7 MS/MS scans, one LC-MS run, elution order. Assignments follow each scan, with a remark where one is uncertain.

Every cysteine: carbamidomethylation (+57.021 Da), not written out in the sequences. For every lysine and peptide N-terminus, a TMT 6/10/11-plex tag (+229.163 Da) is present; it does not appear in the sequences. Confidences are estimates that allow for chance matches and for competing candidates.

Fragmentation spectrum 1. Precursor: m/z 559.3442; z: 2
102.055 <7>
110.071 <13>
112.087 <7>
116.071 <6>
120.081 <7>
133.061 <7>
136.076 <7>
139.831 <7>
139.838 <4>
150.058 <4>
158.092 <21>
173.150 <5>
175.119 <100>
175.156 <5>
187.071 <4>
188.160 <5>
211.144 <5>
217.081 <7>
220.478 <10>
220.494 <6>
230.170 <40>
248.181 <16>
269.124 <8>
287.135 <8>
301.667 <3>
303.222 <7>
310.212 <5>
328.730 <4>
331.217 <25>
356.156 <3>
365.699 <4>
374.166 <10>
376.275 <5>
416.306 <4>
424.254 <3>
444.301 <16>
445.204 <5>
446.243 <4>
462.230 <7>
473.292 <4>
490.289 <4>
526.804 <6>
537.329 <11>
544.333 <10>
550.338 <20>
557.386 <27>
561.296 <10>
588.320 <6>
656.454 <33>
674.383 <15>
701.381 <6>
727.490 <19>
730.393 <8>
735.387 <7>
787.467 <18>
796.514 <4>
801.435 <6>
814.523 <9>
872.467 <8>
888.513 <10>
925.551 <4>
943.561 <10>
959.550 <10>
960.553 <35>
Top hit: TILVASER, near certain, 99%
Source protein: Tungsten ABC transporter substrate-binding protein (DQK91_04890, A0A6P1ZKL6) | Observed mass: 1116.674 Da
Explained peaks:
102.055 <7> = imm(E)
110.071 <13> = unknown
112.087 <7> = imm(R-17)
116.071 <6> = unknown
120.081 <7> = unknown
133.061 <7> = unknown
136.076 <7> = unknown
139.831 <7> = unknown
139.838 <4> = unknown
150.058 <4> = unknown
158.092 <21> = y1-17
173.150 <5> = unknown
175.119 <100> = y1
175.156 <5> = unknown
187.071 <4> = unknown
188.160 <5> = unknown
211.144 <5> = unknown
217.081 <7> = int(SE)
220.478 <10> = unknown
220.494 <6> = unknown
230.170 <40> = tag ion
248.181 <16> = unknown
269.124 <8> = unknown
287.135 <8> = y2-17
301.667 <3> = unknown
303.222 <7> = a1
310.212 <5> = unknown
328.730 <4> = unknown
331.217 <25> = b1
356.156 <3> = unknown
365.699 <4> = unknown
374.166 <10> = y3-17
376.275 <5> = unknown
416.306 <4> = a2
424.254 <3> = unknown
444.301 <16> = b2
445.204 <5> = y4-17
446.243 <4> = unknown
462.230 <7> = y4
473.292 <4> = unknown
490.289 <4> = unknown
526.804 <6> = unknown
537.329 <11> = unknown
544.333 <10> = unknown
550.338 <20> = precursor-18^2
557.386 <27> = b3
561.296 <10> = y5
588.320 <6> = unknown
656.454 <33> = b4
674.383 <15> = y6
701.381 <6> = unknown
727.490 <19> = b5
730.393 <8> = unknown
735.387 <7> = unknown
787.467 <18> = y7
796.514 <4> = b6-18
801.435 <6> = unknown
814.523 <9> = b6
872.467 <8> = unknown
888.513 <10> = unknown
925.551 <4> = b7-18
943.561 <10> = b7
959.550 <10> = unknown
960.553 <35> = unknown

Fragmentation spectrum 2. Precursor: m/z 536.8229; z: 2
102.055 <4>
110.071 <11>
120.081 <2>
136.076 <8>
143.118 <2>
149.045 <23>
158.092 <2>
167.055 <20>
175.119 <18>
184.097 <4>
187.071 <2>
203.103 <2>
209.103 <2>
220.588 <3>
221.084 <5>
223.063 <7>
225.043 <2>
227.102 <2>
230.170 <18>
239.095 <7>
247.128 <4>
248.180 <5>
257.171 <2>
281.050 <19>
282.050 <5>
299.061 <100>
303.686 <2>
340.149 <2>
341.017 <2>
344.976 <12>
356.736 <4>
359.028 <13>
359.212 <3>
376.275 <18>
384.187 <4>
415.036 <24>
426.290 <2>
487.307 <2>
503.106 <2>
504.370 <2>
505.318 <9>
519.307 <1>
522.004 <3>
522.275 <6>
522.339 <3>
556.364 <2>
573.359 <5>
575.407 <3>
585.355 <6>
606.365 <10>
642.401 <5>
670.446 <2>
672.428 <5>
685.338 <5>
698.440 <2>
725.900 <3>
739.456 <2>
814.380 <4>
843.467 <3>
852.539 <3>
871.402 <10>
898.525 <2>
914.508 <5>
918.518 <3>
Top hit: PVFVPER, toss-up, 60% or something else, toss-up, 40%
Observed mass: 1071.631 Da
Explained peaks:
102.055 <4> = imm(E)
110.071 <11> = unknown
120.081 <2> = imm(F)
136.076 <8> = unknown
143.118 <2> = unknown
149.045 <23> = unknown
158.092 <2> = y1-17
167.055 <20> = unknown
175.119 <18> = y1
184.097 <4> = unknown
187.071 <2> = unknown
203.103 <2> = unknown
209.103 <2> = unknown
220.588 <3> = unknown
221.084 <5> = unknown
223.063 <7> = unknown
225.043 <2> = unknown
227.102 <2> = unknown
230.170 <18> = tag ion
239.095 <7> = unknown
247.128 <4> = unknown
248.180 <5> = unknown
257.171 <2> = unknown
281.050 <19> = unknown
282.050 <5> = unknown
299.061 <100> = unknown
303.686 <2> = unknown
340.149 <2> = unknown
341.017 <2> = unknown
344.976 <12> = unknown
356.736 <4> = unknown
359.028 <13> = unknown
359.212 <3> = unknown
376.275 <18> = unknown
384.187 <4> = y3-17
415.036 <24> = unknown
426.290 <2> = b2
487.307 <2> = unknown
503.106 <2> = unknown
504.370 <2> = unknown
505.318 <9> = unknown
519.307 <1> = unknown
522.004 <3> = unknown
522.275 <6> = unknown
522.339 <3> = unknown
556.364 <2> = unknown
573.359 <5> = b3
575.407 <3> = unknown
585.355 <6> = unknown
606.365 <10> = unknown
642.401 <5> = unknown
670.446 <2> = unknown
672.428 <5> = b4
685.338 <5> = unknown
698.440 <2> = unknown
725.900 <3> = unknown
739.456 <2> = unknown
814.380 <4> = unknown
843.467 <3> = unknown
852.539 <3> = unknown
871.402 <10> = unknown
898.525 <2> = b6
914.508 <5> = unknown
918.518 <3> = unknown

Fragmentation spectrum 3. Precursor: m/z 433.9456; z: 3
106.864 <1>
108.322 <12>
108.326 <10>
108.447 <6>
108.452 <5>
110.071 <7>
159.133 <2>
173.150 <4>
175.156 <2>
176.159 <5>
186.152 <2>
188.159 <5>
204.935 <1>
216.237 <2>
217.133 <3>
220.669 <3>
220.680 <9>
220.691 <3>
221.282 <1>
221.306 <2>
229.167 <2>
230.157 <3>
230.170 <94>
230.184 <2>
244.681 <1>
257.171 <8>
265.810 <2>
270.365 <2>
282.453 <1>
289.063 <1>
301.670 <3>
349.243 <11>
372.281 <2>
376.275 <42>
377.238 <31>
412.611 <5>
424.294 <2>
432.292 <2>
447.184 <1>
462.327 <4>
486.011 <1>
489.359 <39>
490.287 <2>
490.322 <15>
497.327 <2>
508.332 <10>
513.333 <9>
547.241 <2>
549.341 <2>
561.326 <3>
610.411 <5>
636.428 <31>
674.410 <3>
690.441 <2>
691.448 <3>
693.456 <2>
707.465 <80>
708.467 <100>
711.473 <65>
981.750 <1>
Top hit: FLASYIK, toss-up, 40% or M[Oxidation]IALLHK, long shot, 20% or something else, toss-up, 40%
Observed mass: 1298.815 Da
Explained peaks (best match):
106.864 <1> = unknown
108.322 <12> = unknown
108.326 <10> = unknown
108.447 <6> = unknown
108.452 <5> = unknown
110.071 <7> = unknown
159.133 <2> = unknown
173.150 <4> = unknown
175.156 <2> = unknown
176.159 <5> = unknown
186.152 <2> = unknown
188.159 <5> = unknown
204.935 <1> = unknown
216.237 <2> = unknown
217.133 <3> = unknown
220.669 <3> = unknown
220.680 <9> = unknown
220.691 <3> = unknown
221.282 <1> = unknown
221.306 <2> = unknown
229.167 <2> = unknown
230.157 <3> = unknown
230.170 <94> = tag ion
230.184 <2> = unknown
244.681 <1> = unknown
257.171 <8> = unknown
265.810 <2> = unknown
270.365 <2> = unknown
282.453 <1> = unknown
289.063 <1> = unknown
301.670 <3> = unknown
349.243 <11> = a1
372.281 <2> = unknown
376.275 <42> = y1
377.238 <31> = b1
412.611 <5> = unknown
424.294 <2> = unknown
432.292 <2> = unknown
447.184 <1> = unknown
462.327 <4> = a2
486.011 <1> = unknown
489.359 <39> = y2
490.287 <2> = unknown
490.322 <15> = b2
497.327 <2> = unknown
508.332 <10> = unknown
513.333 <9> = unknown
547.241 <2> = unknown
549.341 <2> = unknown
561.326 <3> = unknown
610.411 <5> = unknown
636.428 <31> = unknown
674.410 <3> = unknown
690.441 <2> = unknown
691.448 <3> = unknown
693.456 <2> = unknown
707.465 <80> = unknown
708.467 <100> = unknown
711.473 <65> = unknown
981.750 <1> = unknown

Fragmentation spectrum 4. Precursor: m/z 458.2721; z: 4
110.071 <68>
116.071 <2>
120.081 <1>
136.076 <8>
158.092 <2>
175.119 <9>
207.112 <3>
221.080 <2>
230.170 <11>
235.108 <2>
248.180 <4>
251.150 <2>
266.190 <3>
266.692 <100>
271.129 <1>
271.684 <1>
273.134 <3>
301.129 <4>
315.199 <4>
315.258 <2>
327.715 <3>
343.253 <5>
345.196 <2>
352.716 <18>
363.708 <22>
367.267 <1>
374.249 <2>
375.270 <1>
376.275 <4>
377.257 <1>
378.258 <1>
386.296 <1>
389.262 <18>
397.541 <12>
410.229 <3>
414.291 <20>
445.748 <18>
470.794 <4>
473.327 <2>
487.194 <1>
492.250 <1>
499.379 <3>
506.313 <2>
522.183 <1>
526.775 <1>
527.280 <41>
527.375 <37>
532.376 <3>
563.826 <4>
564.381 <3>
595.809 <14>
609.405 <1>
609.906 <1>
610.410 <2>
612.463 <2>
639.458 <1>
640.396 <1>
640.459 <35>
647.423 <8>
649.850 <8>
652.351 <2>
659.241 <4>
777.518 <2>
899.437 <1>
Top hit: IALLHYADGDKR, near certain, 99%
Source protein: Large ribosomal subunit protein uL2 (rplB, A0A6P1ZCN1) | Observed mass: 1829.059 Da
Explained peaks:
110.071 <68> = imm(H)
116.071 <2> = unknown
120.081 <1> = unknown
136.076 <8> = imm(Y)
158.092 <2> = y1-17
175.119 <9> = y1
207.112 <3> = int(YA-28)
221.080 <2> = unknown
230.170 <11> = tag ion
235.108 <2> = int(YA)
248.180 <4> = unknown
251.150 <2> = int(LH)
266.190 <3> = unknown
266.692 <100> = y2^2
271.129 <1> = unknown
271.684 <1> = unknown
273.134 <3> = int(HY-28)
301.129 <4> = int(HY)
315.199 <4> = y3-18^2
315.258 <2> = a1
327.715 <3> = unknown
343.253 <5> = b1
345.196 <2> = unknown
352.716 <18> = y4^2
363.708 <22> = unknown
367.267 <1> = unknown
374.249 <2> = unknown
375.270 <1> = unknown
376.275 <4> = unknown
377.257 <1> = unknown
378.258 <1> = unknown
386.296 <1> = a2
389.262 <18> = b5^2
397.541 <12> = y8^3
410.229 <3> = y5^2
414.291 <20> = b2
445.748 <18> = y6^2
470.794 <4> = b6^2
473.327 <2> = unknown
487.194 <1> = int(HYAD)
492.250 <1> = unknown
499.379 <3> = a3
506.313 <2> = b7^2
522.183 <1> = unknown
526.775 <1> = unknown
527.280 <41> = y7^2
527.375 <37> = b3
532.376 <3> = y2
563.826 <4> = b8^2
564.381 <3> = unknown
595.809 <14> = y8^2
609.405 <1> = unknown
609.906 <1> = unknown
610.410 <2> = unknown
612.463 <2> = a4
639.458 <1> = unknown
640.396 <1> = unknown
640.459 <35> = b4
647.423 <8> = unknown
649.850 <8> = b10^2
652.351 <2> = y9^2
659.241 <4> = unknown
777.518 <2> = b5
899.437 <1> = unknown

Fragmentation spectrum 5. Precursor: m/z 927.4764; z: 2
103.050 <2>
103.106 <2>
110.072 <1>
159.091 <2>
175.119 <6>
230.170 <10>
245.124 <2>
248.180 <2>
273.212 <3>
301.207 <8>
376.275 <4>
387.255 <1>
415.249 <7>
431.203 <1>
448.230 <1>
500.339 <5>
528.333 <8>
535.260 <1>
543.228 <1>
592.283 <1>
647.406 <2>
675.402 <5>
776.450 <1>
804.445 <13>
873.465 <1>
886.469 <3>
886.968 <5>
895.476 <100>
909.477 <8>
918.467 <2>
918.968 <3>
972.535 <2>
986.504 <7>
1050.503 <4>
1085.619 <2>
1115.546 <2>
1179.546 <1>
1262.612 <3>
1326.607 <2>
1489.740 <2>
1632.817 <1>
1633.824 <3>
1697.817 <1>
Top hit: ANIFEPALSM[Oxidation]SWSR, near certain, 99%
Observed mass: 1852.938 Da
Explained peaks:
103.050 <2> = unknown
103.106 <2> = unknown
110.072 <1> = unknown
159.091 <2> = imm(W)
175.119 <6> = y1
230.170 <10> = tag ion
245.124 <2> = y2-17
248.180 <2> = unknown
273.212 <3> = a1
301.207 <8> = b1
376.275 <4> = unknown
387.255 <1> = a2
415.249 <7> = b2
431.203 <1> = y3-17
448.230 <1> = y3
500.339 <5> = a3
528.333 <8> = b3
535.260 <1> = y4
543.228 <1> = unknown
592.283 <1> = unknown
647.406 <2> = a4
675.402 <5> = b4
776.450 <1> = a5
804.445 <13> = b5
873.465 <1> = unknown
886.469 <3> = unknown
886.968 <5> = unknown
895.476 <100> = precursor-64^2
909.477 <8> = unknown
918.467 <2> = precursor-18^2
918.968 <3> = precursor-17^2
972.535 <2> = b7
986.504 <7> = y9-64
1050.503 <4> = y9
1085.619 <2> = b8
1115.546 <2> = y10-64
1179.546 <1> = y10
1262.612 <3> = y11-64
1326.607 <2> = y11
1489.740 <2> = y13-64
1632.817 <1> = unknown
1633.824 <3> = unknown
1697.817 <1> = unknown

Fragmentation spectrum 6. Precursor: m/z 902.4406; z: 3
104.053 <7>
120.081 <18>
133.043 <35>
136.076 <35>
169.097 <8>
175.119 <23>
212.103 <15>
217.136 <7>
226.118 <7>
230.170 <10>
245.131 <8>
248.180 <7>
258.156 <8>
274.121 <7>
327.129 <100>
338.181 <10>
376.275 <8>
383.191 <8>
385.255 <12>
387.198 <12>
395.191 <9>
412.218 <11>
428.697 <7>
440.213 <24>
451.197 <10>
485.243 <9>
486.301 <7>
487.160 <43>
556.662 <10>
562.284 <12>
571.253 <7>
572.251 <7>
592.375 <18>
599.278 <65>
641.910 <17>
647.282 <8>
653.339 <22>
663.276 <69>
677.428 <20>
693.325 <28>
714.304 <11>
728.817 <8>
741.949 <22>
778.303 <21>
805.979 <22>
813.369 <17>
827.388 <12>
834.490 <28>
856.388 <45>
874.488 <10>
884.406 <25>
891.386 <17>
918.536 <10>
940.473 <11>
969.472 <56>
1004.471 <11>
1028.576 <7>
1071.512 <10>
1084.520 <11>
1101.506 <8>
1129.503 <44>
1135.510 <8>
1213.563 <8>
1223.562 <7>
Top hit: DEVYTADEAFFCGTAAELTPIR, toss-up, 60% or something else, toss-up, 40%
Observed mass: 2704.300 Da
Explained peaks:
104.053 <7> = unknown
120.081 <18> = imm(F)
133.043 <35> = imm(C(cam))
136.076 <35> = imm(Y)
169.097 <8> = unknown
175.119 <23> = y1
212.103 <15> = unknown
217.136 <7> = unknown
226.118 <7> = unknown
230.170 <10> = tag ion
245.131 <8> = unknown
248.180 <7> = unknown
258.156 <8> = unknown
274.121 <7> = unknown
327.129 <100> = unknown
338.181 <10> = unknown
376.275 <8> = unknown
383.191 <8> = unknown
385.255 <12> = y3
387.198 <12> = unknown
395.191 <9> = unknown
412.218 <11> = unknown
428.697 <7> = unknown
440.213 <24> = unknown
451.197 <10> = unknown
485.243 <9> = unknown
486.301 <7> = y4
487.160 <43> = unknown
556.662 <10> = unknown
562.284 <12> = unknown
571.253 <7> = unknown
572.251 <7> = unknown
592.375 <18> = unknown
599.278 <65> = unknown
641.910 <17> = unknown
647.282 <8> = unknown
653.339 <22> = unknown
663.276 <69> = unknown
677.428 <20> = unknown
693.325 <28> = unknown
714.304 <11> = unknown
728.817 <8> = unknown
741.949 <22> = unknown
778.303 <21> = unknown
805.979 <22> = unknown
813.369 <17> = unknown
827.388 <12> = unknown
834.490 <28> = unknown
856.388 <45> = unknown
874.488 <10> = unknown
884.406 <25> = unknown
891.386 <17> = unknown
918.536 <10> = unknown
940.473 <11> = unknown
969.472 <56> = unknown
1004.471 <11> = unknown
1028.576 <7> = y10
1071.512 <10> = unknown
1084.520 <11> = unknown
1101.506 <8> = unknown
1129.503 <44> = unknown
1135.510 <8> = unknown
1213.563 <8> = unknown
1223.562 <7> = b9
Probably mixed in: TACMYICPNDLMILDPDEM[Oxidation]R, 3+, precursor 901.75. Ions: y3 451.20, b3 562.28, y5 663.28, b4 693.33, y6 778.30, b5 856.39, y7 891.39, b6 969.47, y8 1004.47, b7 1129.50, y9 1135.51

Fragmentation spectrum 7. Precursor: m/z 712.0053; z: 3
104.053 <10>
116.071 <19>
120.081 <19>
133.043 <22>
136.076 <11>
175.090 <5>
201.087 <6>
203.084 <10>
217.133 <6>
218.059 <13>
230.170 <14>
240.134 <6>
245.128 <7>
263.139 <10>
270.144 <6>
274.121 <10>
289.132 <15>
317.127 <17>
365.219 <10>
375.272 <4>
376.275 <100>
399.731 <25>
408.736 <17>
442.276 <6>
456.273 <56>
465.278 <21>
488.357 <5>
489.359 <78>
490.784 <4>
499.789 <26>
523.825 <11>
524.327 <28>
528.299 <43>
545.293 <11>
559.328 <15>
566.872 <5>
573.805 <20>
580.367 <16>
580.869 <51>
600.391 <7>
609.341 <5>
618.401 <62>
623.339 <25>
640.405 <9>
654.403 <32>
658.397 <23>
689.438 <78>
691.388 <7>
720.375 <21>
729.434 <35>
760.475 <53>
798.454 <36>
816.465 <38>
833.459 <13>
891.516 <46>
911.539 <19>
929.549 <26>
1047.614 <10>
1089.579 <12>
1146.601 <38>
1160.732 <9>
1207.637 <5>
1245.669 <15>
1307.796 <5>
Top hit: LDFDIPFYEEGDAM[Oxidation]AR, toss-up, 60% or something else, toss-up, 40%
Observed mass: 2132.994 Da
Explained peaks:
104.053 <10> = imm(M)
116.071 <19> = unknown
120.081 <19> = imm(F)
133.043 <22> = unknown
136.076 <11> = imm(Y)
175.090 <5> = unknown
201.087 <6> = unknown
203.084 <10> = unknown
217.133 <6> = unknown
218.059 <13> = unknown
230.170 <14> = tag ion
240.134 <6> = unknown
245.128 <7> = unknown
263.139 <10> = unknown
270.144 <6> = unknown
274.121 <10> = unknown
289.132 <15> = unknown
317.127 <17> = unknown
365.219 <10> = unknown
375.272 <4> = unknown
376.275 <100> = unknown
399.731 <25> = unknown
408.736 <17> = unknown
442.276 <6> = unknown
456.273 <56> = unknown
465.278 <21> = unknown
488.357 <5> = unknown
489.359 <78> = unknown
490.784 <4> = unknown
499.789 <26> = unknown
523.825 <11> = unknown
524.327 <28> = unknown
528.299 <43> = unknown
545.293 <11> = unknown
559.328 <15> = unknown
566.872 <5> = unknown
573.805 <20> = unknown
580.367 <16> = unknown
580.869 <51> = unknown
600.391 <7> = unknown
609.341 <5> = unknown
618.401 <62> = unknown
623.339 <25> = unknown
640.405 <9> = unknown
654.403 <32> = unknown
658.397 <23> = unknown
689.438 <78> = unknown
691.388 <7> = unknown
720.375 <21> = b4
729.434 <35> = unknown
760.475 <53> = unknown
798.454 <36> = unknown
816.465 <38> = unknown
833.459 <13> = b5
891.516 <46> = unknown
911.539 <19> = unknown
929.549 <26> = unknown
1047.614 <10> = unknown
1089.579 <12> = unknown
1146.601 <38> = unknown
1160.732 <9> = unknown
1207.637 <5> = unknown
1245.669 <15> = unknown
1307.796 <5> = unknown

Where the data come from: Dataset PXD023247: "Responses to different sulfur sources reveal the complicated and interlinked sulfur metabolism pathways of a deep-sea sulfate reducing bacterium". The material is from Oceanidesulfovibrio marinus. Sample conditions: run type: fraction series; strain: CS1; material: cells. The protein sample was treated with trypsin for digestion. Instrument: Q Exactive Plus (fragmentation by HCD).